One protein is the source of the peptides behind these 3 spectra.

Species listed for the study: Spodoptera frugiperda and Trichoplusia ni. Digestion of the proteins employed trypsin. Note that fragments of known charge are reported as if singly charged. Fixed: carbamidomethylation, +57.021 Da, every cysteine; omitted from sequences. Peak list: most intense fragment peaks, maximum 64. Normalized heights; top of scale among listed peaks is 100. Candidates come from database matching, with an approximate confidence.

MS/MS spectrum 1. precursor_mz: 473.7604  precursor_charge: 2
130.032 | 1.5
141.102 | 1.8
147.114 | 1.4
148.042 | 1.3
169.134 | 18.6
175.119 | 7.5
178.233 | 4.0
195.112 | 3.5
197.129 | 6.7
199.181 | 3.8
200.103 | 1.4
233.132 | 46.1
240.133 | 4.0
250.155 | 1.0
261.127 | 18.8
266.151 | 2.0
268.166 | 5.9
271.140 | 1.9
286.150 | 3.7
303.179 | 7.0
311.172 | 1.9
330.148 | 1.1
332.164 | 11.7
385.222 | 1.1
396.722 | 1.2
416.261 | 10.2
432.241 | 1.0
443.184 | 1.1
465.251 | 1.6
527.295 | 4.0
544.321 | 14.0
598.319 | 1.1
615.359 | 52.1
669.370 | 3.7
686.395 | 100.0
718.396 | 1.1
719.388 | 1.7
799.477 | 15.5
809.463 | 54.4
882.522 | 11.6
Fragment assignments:
175.12	y1
303.18	y2
416.26	y3
544.32	y4
615.36	y5
686.40	y6
799.48	y7
261.13	b2
332.16	b3
286.15	y2-NH3
527.30	y4-NH3
669.37	y6-NH3
197.13	b2-CH4SO
268.17	b3-CH4SO
233.13	a2
465.25	precursor-NH3^2
200.10	int AQ
271.14	int AAQ
Leading candidate: M(ox)LAAQIQR
Confidence: 0.99
Competing matches: -

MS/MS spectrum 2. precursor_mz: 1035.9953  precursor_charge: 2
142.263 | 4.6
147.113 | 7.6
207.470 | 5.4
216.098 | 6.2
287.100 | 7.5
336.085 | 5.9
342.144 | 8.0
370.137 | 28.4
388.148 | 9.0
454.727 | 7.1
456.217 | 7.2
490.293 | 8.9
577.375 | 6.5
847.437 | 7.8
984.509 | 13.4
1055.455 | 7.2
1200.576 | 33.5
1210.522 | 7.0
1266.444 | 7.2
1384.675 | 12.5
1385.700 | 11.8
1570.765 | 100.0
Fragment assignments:
147.11	y1
490.29	y4
847.44	y7
984.51	y8
1200.58	y10
1384.68	y12
1570.77	y14
287.10	b3
388.15	b4
370.14	b4-H2O
216.10	int NT
Leading candidate: DGNTLGEAISEHLEDETIK
Confidence: 0.99
Competing matches: -

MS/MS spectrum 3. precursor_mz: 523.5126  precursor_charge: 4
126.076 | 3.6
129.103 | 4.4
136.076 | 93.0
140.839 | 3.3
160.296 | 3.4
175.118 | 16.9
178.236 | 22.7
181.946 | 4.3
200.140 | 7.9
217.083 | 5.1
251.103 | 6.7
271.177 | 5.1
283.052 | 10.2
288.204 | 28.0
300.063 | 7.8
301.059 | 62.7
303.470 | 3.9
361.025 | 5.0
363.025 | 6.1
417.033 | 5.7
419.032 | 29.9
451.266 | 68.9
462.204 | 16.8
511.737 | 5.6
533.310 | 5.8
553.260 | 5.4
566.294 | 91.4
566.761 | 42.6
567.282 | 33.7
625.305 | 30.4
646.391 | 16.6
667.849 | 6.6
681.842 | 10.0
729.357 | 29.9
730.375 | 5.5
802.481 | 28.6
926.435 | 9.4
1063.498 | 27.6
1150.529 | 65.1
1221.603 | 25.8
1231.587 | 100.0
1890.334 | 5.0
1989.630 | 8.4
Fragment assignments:
175.12	y1
288.20	y2
451.27	y3
566.29	y4
729.36	y5
926.44	b8
1063.50	b9
1150.53	b10
625.31	b11^2
681.84	b12^2
271.18	y2-NH3
462.20	b4-H2O
566.76	b10-H2O^2
1231.59	b11-H2O
200.14	a2
136.08	immonium Y
Leading candidate: NLHDGELFHSVLYDYIR
Confidence: 0.99
Competing matches: -

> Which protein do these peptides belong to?
Protein penguin (LOC113492123, A0A7E5VAD4, Trichoplusia ni).

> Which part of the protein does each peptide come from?
MLAAQIQR (144-151), NLHDGELFHSVLYDYIR (324-340), DGNTLGEAISEHLEDETIK (571-589).

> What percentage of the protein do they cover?
44 of its 645 residues (7%).